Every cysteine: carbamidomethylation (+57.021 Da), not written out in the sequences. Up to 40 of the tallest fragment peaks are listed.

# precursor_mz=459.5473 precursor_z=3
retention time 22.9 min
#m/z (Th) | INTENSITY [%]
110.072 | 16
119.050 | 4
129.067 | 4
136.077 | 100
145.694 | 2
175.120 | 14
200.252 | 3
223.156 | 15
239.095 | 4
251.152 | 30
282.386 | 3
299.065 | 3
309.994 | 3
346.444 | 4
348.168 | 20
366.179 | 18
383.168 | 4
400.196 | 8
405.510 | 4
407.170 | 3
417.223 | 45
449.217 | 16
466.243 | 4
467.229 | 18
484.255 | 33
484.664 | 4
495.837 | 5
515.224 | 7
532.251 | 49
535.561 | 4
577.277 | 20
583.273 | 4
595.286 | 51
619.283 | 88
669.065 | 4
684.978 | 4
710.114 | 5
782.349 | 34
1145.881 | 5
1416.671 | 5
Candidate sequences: {"HLDTQYSDQNR": "99%"}
Mass error: +6.1 ppm
Matched intensity: 83%
Bond coverage: 8 of 10
From protein: Toll-like receptor 5 (TLR5, O60602)
Taxon: Homo sapiens
Observed mass: 1375.620 Da
Stretches of unproven order: H1-L2, Q9-N10
Peak assignments:
imm. H	110.072
imm. Y	136.077
y1	175.120
a2	223.156
b2	251.152
b3-H2O	348.168
b3	366.179
y6-NH3^2	383.168
y3-NH3	400.196
y3	417.223
b4-H2O	449.217
b4	467.229
y4-NH3	515.224
y4	532.251
b5-H2O	577.277
b5	595.286
y5	619.283
y6	782.349

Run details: Sampled organism(s): Homo sapiens. The proteins were cleaved with trypsin. Fragmentation | HCD.